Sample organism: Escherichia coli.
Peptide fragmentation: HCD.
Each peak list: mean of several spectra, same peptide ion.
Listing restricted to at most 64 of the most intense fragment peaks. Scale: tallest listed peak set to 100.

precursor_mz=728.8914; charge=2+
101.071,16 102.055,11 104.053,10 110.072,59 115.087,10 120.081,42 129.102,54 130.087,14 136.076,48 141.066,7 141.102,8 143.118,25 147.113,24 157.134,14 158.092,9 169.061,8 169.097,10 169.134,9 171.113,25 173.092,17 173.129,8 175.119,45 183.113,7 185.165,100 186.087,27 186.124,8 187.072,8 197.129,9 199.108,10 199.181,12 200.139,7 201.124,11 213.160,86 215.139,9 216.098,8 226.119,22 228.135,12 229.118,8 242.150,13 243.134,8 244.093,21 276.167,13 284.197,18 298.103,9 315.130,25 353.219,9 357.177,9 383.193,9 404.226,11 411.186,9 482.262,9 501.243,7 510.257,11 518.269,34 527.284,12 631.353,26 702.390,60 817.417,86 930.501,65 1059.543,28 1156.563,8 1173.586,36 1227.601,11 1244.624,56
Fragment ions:
  101.071 imm(Q)
  102.055 imm(E)
  158.092 y1-NH3
  175.119 y1
  185.165 a2
  186.087 internal-AN
  187.072 internal-DA
  200.139 internal-LN-CO
  201.124 internal-LD-CO
  213.160 b2
  215.139 internal-EL-CO
  216.098 internal-NE-CO
  228.135 internal-LN
  229.118 internal-LD
  243.134 internal-EL
  244.093 internal-NE
  276.167 y2
  284.197 b3
  315.130 internal-ANE
  357.177 internal-NEL
  404.226 y3
  501.243 y4-NH3
  510.257 b5-NH3
  518.269 y4
  527.284 b5
  631.353 y5
  702.390 y6
  817.417 y7
  930.501 y8
  1059.543 y9
  1156.563 y10-NH3
  1173.586 y10
  1227.601 y11-NH3
  1244.624 y11
Candidate sequences: {"VLANELDALNQTR": "99%"}
Chemical formula: C61H105N19O22
Explained intensity: 64%
Taxon: Escherichia coli
Residues the ladder does not order: V1-L2